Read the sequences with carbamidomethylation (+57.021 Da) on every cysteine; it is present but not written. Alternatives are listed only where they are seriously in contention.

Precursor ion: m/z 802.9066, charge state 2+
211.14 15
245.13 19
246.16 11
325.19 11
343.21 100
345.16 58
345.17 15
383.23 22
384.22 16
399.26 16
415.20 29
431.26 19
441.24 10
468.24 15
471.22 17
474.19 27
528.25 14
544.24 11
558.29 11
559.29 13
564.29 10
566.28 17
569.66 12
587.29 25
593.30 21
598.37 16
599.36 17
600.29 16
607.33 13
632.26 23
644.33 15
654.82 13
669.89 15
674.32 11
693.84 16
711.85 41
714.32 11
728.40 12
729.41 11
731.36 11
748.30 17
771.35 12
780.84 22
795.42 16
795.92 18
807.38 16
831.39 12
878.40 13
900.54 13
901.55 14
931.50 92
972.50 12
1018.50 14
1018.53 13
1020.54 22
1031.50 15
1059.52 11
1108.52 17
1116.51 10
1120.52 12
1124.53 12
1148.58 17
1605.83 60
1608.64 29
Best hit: ALCLESGFEALAPAR
Confidence: secure, 99%
Formula: C70H113N19O22S | Error: -2.6 ppm | Intensity explained: 27% | Bond coverage: 7 of 14 | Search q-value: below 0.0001 | From protein: Nucleoside 2-deoxyribosyltransferase (CCNA_02201, A0A0H3CBF8) | Protein positions: 28-42 | Precursor neutral mass: 1603.799 Da | Stretches of unproven order: A1-C3, L4-E5, G7-F8, A10-A12, A14-R15
Identified fragments:
246.16,y(2)
343.21,y(3)
345.16,b(3)
587.29,b(5)
598.37,y(6)
674.32,b(6)
878.40,b(8)
931.50,y(9)
1018.53,y(10)

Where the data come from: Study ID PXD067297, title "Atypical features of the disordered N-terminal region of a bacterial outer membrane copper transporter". The material is from Caulobacter vibrioides NA1000. Sample details: strain: NA1000; medium: PYE. For digestion, trypsin was used. The instrument in this experiment was timsTOF Pro.